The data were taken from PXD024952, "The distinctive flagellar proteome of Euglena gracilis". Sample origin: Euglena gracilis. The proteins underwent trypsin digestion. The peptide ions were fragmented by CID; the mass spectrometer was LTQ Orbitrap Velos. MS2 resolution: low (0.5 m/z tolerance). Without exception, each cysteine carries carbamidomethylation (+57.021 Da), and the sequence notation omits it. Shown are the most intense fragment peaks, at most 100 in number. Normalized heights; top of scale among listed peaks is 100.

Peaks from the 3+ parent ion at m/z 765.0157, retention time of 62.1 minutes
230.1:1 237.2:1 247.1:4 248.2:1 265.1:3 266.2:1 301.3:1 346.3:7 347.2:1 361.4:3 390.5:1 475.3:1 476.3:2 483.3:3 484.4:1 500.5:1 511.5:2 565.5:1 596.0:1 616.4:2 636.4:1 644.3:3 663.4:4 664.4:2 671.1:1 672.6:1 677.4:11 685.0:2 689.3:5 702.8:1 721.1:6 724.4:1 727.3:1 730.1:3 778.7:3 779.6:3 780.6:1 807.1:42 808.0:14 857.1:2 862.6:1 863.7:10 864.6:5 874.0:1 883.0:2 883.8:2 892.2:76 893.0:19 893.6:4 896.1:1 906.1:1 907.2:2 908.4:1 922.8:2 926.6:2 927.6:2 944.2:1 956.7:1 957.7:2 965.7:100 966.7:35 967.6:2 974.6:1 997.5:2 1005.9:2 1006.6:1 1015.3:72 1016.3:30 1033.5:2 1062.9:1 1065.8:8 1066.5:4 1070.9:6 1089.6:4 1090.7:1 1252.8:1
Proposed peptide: YTVFGLGDSTYYFYCHTAK, probability 0.99
PTMs: only the fixed ones | Elemental formula: C108H145N23O31S | Theoretical neutral mass: 2292.0198 Da | Backbone bonds with an ion: 10 of 18 | Protein match: Pyruvate dehydrogenase [NADP(+)], mitochondrial (PNO, Q94IN5) | Order not fixed by the main ion series: Y1-T2, S9-Y11, F13-Y14, C15-K19
Identified fragments: y5 = 616.4 | y7 = 926.6 | y8 = 1089.6 | y11++ = 721.1 | y12++ = 778.7 | y13++ = 807.1 | y14++ = 863.7 | y15++ = 892.2 | y16++ = 965.7 | y16+++ = 644.3 | y17++ = 1015.3 | b2 = 265.1 | b4 = 511.5 | b2-H2O = 247.1 | b3-H2O = 346.3 | b6-H2O = 663.4 | a4 = 483.3 | y10++ or y17+++ = 677.4 | b6-H2O 13C = 664.4 | y7 13C = 927.6 | y8 13C = 1090.7